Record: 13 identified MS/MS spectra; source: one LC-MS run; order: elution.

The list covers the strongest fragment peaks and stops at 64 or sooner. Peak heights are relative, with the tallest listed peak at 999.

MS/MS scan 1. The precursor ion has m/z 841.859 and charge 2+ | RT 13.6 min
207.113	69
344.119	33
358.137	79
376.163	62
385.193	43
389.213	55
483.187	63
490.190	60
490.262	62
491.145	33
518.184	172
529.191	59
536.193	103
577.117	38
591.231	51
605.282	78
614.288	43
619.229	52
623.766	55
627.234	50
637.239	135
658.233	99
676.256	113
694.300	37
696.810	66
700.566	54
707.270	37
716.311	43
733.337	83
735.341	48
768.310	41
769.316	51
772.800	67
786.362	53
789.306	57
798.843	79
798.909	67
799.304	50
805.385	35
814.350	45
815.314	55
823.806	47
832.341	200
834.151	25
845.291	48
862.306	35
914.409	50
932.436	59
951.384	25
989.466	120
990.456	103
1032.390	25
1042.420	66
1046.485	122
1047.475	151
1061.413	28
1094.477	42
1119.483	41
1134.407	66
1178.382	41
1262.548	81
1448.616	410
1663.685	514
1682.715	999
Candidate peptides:
  SFGEDTGGQAQDTGGQK	99%
Explained intensity: 50%
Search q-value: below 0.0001
Fragment matches:
  207.11 a2
  389.21 y4
  490.26 y5
  518.18 b5-H2O
  536.19 b5
  605.28 y6
  619.23 b6-H2O
  637.24 b6
  676.26 b7-H2O
  716.31 y7-NH3
  733.34 y7
  786.36 y8-H2O
  862.31 b9-NH3
  914.41 y9-H2O
  932.44 y9
  989.47 y10
  1046.49 y11
  1061.41 b11-NH3
  1262.55 y13
  1448.62 y15
  1682.72 precursor

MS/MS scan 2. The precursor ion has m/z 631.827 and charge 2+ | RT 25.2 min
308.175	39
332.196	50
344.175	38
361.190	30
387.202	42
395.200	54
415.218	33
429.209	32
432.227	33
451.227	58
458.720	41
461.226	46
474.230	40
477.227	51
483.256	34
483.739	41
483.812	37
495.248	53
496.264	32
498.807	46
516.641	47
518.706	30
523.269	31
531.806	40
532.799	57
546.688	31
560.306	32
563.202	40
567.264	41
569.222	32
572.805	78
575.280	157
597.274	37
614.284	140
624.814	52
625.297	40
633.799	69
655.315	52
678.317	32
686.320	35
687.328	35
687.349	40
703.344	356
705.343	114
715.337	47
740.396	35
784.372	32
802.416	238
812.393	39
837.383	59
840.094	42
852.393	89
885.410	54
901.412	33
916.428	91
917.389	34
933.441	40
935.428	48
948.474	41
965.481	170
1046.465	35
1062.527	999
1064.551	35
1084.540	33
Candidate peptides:
  ISPYVAHSFNK	99%
Explained intensity: 49%
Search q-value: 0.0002
Fragment matches:
  395.20 int VAHS
  474.23 y8-H2O^2
  495.25 y4
  523.27 y9-NH3^2
  560.31 b5
  575.28 y10^2
  655.32 int PYVAHS
  686.32 y6-NH3
  703.34 y6
  802.42 y7
  948.47 y8-NH3
  965.48 y8
  1062.53 y9

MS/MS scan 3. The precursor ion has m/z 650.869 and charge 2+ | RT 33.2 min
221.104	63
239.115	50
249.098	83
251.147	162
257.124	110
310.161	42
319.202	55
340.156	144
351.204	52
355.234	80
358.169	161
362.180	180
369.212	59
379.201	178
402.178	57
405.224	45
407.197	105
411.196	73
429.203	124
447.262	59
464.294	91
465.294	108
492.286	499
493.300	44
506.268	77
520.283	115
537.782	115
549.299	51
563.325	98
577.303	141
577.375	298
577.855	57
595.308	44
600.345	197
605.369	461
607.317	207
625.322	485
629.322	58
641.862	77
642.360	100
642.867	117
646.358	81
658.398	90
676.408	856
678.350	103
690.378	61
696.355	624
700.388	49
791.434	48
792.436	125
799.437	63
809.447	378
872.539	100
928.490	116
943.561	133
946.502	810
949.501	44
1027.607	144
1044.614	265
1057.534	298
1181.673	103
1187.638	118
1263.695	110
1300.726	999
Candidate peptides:
  LLQHLAPVATHT	99%
Explained intensity: 78%
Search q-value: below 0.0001
Fragment matches:
  239.12 y2-H2O
  251.15 int HL
  257.12 y2
  340.16 y3-H2O
  355.23 b3
  358.17 y3
  369.21 int PVAT
  405.22 y8^2
  411.20 y4-H2O
  429.20 y4
  464.29 a4
  492.29 b4
  506.27 int PVATH
  537.78 y10^2
  577.38 a5
  605.37 b5
  607.32 y6-H2O
  625.32 y6
  641.86 precursor-H2O^2
  642.36 precursor-NH3^2
  642.87 precursor-NH3^2 M+1
  658.40 b6-H2O
  676.41 b6
  678.35 y7-H2O
  696.36 y7
  791.43 y8-H2O
  809.45 y8
  872.54 b8
  928.49 y9-H2O
  943.56 b9
  946.50 y9
  1044.61 b10
  1057.53 y10-NH3
  1181.67 b11
  1187.64 y11
  1300.73 precursor

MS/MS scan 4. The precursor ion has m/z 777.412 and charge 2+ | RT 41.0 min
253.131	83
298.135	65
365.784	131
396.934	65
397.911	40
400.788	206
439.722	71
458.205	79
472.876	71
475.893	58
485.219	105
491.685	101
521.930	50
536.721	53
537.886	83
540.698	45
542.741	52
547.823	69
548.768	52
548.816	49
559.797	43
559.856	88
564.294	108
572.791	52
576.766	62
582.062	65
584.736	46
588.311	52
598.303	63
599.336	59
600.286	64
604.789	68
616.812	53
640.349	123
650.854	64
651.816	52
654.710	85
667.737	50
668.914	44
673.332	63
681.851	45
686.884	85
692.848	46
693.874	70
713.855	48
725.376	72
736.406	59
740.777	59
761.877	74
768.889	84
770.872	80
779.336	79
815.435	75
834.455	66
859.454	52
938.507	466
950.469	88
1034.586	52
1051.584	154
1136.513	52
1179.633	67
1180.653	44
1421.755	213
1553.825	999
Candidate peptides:
  NLM[Oxidation]QLNLAHNTLR	90%
Explained intensity: 39%
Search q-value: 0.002
Fragment matches:
  485.22 b4-H2O
  598.30 b5-H2O
  640.35 y5
  681.85 b12-NH3^2
  768.89 precursor-NH3^2
  938.51 y8
  1034.59 y9-NH3
  1051.58 y9
  1421.76 y12-H2O
  1553.83 precursor

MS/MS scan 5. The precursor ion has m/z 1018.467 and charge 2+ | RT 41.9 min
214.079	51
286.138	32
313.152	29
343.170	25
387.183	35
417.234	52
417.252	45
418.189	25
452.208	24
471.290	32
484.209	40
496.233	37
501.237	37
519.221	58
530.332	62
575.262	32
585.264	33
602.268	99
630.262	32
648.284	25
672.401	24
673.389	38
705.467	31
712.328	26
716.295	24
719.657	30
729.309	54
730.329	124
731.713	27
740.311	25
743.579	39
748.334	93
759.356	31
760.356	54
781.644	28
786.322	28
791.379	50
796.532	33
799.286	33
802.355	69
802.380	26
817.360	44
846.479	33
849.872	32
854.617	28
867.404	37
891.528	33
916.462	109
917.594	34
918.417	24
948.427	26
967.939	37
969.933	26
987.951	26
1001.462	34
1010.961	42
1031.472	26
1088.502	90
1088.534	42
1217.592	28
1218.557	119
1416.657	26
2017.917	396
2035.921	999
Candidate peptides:
  TTTTNTQAEGDDEAALLER	99%
Explained intensity: 23%
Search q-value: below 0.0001
Fragment matches:
  286.14 b3-H2O
  387.18 b4-H2O
  417.25 y3
  418.19 int TTTN
  501.24 b5-H2O
  530.33 y4
  602.27 b6-H2O
  672.40 y6
  730.33 b7-H2O
  748.33 b7
  759.36 y14^2
  802.36 b8-NH3
  916.46 y8
  948.43 b9
  967.94 y18^2
  1088.53 y10
  1416.66 y13

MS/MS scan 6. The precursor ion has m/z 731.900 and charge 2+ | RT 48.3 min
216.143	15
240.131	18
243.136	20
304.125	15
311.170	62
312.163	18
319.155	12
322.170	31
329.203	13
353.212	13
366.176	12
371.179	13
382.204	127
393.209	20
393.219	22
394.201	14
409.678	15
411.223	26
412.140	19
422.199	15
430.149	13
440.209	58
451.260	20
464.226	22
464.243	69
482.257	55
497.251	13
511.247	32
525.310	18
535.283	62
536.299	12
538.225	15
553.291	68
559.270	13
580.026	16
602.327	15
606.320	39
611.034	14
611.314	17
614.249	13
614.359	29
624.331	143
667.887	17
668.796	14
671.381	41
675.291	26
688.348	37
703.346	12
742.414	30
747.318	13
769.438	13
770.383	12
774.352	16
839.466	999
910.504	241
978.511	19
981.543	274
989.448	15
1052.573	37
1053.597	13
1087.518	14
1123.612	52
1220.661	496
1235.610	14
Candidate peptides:
  ELPAAAAPAGPASLAR	99%
Explained intensity: 81%
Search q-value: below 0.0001
Fragment matches:
  240.13 int PAA
  243.14 b2
  311.17 int PAAA
  322.17 b3-H2O
  382.20 int PAAAA
  393.21 b4-H2O
  411.22 b4
  464.24 b5-H2O
  482.26 b5
  535.28 b6-H2O
  553.29 b6
  602.33 y14-NH3^2
  606.32 b7-H2O
  614.36 y6
  624.33 b7
  671.38 y7
  742.41 y8
  839.47 y9
  910.50 y10
  981.54 y11
  1052.57 y12
  1123.61 y13
  1220.66 y14

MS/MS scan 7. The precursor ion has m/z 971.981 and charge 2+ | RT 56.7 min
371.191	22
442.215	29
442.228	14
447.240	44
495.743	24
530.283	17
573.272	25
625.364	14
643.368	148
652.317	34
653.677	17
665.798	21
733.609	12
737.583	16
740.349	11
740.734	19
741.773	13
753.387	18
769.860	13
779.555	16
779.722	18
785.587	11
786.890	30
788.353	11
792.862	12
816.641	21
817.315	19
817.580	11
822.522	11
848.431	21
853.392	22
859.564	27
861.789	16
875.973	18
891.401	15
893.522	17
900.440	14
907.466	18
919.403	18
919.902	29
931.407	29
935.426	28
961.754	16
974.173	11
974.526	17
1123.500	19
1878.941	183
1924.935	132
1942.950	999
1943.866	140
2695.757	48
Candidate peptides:
  EQLAQAM[Oxidation]FDHIPVGVGSK	90%
Explained intensity: 52%
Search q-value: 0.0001
Fragment matches:
  371.19 b3
  442.23 b4
  625.36 y7-H2O
  643.37 y7
  740.35 b13-NH3^2
  786.89 y15^2
  788.35 b7
  893.52 y9
  907.47 y17^2
  935.43 b8
  1942.95 precursor

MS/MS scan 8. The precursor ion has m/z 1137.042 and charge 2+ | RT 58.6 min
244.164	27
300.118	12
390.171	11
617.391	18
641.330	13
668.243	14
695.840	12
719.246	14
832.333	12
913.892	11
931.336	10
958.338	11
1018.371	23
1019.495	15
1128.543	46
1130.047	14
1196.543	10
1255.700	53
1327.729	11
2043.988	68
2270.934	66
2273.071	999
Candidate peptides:
  QTPSDSSEDAPPTTQNFIIPK	90%
Explained intensity: 15%
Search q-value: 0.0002
Fragment matches:
  244.16 y2
  617.39 y5
  832.33 b8
  1128.54 precursor-NH3^2
  1255.70 y11
  2043.99 y19

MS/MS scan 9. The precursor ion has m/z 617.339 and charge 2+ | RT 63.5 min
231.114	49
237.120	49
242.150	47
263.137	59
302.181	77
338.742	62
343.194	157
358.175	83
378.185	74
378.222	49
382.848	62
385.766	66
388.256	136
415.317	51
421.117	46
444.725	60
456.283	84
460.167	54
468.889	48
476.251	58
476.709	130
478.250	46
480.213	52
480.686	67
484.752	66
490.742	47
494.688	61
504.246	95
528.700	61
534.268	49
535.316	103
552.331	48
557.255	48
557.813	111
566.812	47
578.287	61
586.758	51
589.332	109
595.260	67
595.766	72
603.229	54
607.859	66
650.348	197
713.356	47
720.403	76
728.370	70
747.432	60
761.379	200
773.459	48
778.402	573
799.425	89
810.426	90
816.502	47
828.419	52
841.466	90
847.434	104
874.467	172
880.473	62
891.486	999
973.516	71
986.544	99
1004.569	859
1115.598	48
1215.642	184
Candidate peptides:
  TQIIQDFLQK	99%
Explained intensity: 55%
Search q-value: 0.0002
Fragment matches:
  242.15 int QI
  343.19 b3
  388.26 y3
  456.28 b4
  535.32 y4
  557.81 y9-H2O^2
  566.81 y9^2
  650.35 y5
  761.38 y6-NH3
  778.40 y6
  828.42 b7-H2O
  874.47 y7-NH3
  891.49 y7
  986.54 y8-H2O
  1004.57 y8
  1115.60 y9-NH3

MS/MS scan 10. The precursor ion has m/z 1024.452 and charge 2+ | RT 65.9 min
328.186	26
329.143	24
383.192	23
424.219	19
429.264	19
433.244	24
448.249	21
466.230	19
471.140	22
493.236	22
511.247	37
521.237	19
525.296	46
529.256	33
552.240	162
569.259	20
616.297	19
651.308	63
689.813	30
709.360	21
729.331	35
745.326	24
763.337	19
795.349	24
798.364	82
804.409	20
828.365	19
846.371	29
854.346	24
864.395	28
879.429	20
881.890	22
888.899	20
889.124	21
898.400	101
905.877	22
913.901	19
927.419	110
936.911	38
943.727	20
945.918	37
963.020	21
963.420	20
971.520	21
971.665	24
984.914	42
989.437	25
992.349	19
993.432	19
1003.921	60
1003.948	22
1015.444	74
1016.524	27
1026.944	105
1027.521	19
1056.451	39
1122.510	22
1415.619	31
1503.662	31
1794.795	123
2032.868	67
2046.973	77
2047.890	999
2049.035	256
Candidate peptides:
  ASSTLSSETQEEFVDDFR	90%
Explained intensity: 49%
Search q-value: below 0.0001
Fragment matches:
  329.14 b4-H2O
  529.26 b6-H2O
  552.24 y4
  616.30 b7-H2O
  651.31 y5
  745.33 b8-H2O
  763.34 b8
  798.36 y6
  846.37 b9-H2O
  864.40 b9
  927.42 y7
  936.91 y16-NH3^2
  1015.44 precursor-H2O^2
  1056.45 y8
  2047.89 precursor

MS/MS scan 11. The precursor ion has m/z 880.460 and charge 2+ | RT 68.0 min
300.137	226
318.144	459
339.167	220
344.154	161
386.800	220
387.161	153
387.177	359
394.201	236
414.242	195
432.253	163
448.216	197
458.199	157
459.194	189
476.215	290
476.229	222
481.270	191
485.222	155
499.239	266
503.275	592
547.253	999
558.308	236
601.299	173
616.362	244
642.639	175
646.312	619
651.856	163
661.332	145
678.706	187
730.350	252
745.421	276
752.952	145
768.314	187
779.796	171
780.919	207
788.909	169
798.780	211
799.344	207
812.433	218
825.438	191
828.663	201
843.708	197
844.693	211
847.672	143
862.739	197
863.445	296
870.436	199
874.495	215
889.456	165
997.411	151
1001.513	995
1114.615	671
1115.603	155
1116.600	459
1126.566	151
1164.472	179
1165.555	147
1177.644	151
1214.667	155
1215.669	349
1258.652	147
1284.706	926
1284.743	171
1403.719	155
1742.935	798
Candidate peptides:
  M[Oxidation]VASAAVLEQQLEQVK	90%
Explained intensity: 41%
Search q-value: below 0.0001
Fragment matches:
  300.14 b3-H2O
  318.14 b3
  387.18 b4-H2O
  448.22 a5
  458.20 b5-H2O
  476.22 b5
  503.28 y4
  547.25 b6
  616.36 y5
  646.31 b7
  870.44 b9-H2O
  1001.51 y8
  1114.62 y9
  1126.57 b11-H2O
  1284.71 y11

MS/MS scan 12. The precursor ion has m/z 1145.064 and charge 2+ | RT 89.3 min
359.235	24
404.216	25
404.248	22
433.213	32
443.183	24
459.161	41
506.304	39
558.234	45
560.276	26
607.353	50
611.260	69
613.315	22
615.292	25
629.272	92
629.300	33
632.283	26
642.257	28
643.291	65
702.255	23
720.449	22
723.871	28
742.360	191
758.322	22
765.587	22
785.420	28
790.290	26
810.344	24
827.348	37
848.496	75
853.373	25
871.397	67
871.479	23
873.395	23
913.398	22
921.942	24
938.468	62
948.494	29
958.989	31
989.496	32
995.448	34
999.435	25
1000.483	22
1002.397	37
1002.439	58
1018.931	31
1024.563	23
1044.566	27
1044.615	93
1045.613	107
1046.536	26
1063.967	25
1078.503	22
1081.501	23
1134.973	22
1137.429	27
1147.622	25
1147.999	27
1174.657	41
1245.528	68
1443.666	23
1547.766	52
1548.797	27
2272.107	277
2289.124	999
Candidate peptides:
  EEEAVAIEMNEPVQLTFALR	99%
Explained intensity: 58%
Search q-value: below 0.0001
Fragment matches:
  359.24 y3
  459.16 b4
  506.30 y4
  558.23 b5
  607.35 y5
  611.26 b6-H2O
  629.27 b6
  720.45 y6
  742.36 b7
  848.50 y7
  853.37 b8-H2O
  871.40 b8
  1002.44 b9
  1044.62 y9
  1045.61 y9 M+1
  1245.53 b11
  1547.77 y13
  2289.12 precursor

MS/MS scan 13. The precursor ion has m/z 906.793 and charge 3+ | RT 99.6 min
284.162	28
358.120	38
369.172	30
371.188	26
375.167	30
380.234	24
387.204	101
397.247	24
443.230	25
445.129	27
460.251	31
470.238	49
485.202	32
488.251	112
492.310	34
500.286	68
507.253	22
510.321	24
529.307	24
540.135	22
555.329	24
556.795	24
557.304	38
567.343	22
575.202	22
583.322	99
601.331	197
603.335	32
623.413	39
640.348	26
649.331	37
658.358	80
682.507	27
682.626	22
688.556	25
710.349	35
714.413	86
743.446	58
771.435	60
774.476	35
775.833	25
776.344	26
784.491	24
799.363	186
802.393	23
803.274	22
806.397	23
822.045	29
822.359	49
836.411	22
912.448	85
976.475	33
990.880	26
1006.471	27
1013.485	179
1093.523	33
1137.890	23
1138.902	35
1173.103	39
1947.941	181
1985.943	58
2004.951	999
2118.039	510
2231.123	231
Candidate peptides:
  TLC[Carbamidomethyl]LLLGPDFFTDVITIETADHAR	90%
Explained intensity: 70%
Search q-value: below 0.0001
Fragment matches:
  375.17 b3
  387.20 int LC[Carbamidomethyl]L
  470.24 b4-H2O
  488.25 b4
  500.29 int LC[Carbamidomethyl]LL
  507.25 y9^2
  583.32 b5-H2O
  601.33 b5
  714.41 b6
  743.45 a7
  771.44 b7
  799.36 y7
  912.45 y8
  1013.49 y9
  1947.94 y17
  2004.95 y18
  2118.04 y19
  2231.12 y20

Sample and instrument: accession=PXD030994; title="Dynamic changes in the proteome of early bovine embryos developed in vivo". In terms of species, the sample is from Bos taurus. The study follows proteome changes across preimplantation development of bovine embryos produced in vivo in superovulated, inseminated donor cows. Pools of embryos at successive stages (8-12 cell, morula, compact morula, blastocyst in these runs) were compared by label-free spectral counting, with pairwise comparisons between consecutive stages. Experimental condition: strain: Holstein (donor dams); material: pooled embryos; setting: developed in vivo; time: blastocyst. For digestion, trypsin was used. The mass spectrometer was timsTOF Pro.